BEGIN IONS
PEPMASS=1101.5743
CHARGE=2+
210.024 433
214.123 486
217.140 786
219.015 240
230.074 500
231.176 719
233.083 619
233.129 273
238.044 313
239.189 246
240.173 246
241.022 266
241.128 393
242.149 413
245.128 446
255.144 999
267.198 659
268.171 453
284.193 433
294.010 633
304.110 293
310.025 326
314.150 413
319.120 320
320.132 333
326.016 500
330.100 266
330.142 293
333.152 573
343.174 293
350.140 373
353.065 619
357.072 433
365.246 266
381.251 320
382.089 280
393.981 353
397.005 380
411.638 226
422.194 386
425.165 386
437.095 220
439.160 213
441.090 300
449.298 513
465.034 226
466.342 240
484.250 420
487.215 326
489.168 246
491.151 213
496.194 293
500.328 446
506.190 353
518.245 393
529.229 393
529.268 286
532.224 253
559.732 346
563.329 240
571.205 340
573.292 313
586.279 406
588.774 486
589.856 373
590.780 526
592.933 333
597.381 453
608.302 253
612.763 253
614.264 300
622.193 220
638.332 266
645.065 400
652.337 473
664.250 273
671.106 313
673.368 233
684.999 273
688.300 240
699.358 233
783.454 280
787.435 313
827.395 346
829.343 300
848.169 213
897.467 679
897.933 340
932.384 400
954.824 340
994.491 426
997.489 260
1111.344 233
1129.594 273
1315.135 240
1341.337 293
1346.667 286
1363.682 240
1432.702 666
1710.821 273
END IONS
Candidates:
  LLGPLFESSEVNEQGSLLNR - 0.90
PTMs: none
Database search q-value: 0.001
Species: Saccharomyces cerevisiae
Precursor neutral mass: 2201.134 Da
Order not fixed by the main ion series: L1-G3, L5-E7, S8-E10, V11-E13, Q14-R20
Explained peaks: 284.193 is b3 | 381.251 is b4 | 787.435 is y7 | 1129.594 is y10 | 1432.702 is y13

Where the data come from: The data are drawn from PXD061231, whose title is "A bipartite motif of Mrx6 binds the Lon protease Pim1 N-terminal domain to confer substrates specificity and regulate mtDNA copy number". Sample origin: Saccharomyces cerevisiae. Sample details: material: mitochondria. Proteins were cut into peptides with trypsin. The experiment used impact II as its mass spectrometer. Multiply charged fragments may be listed at their singly charged m/z, since the data were charge-deconvoluted.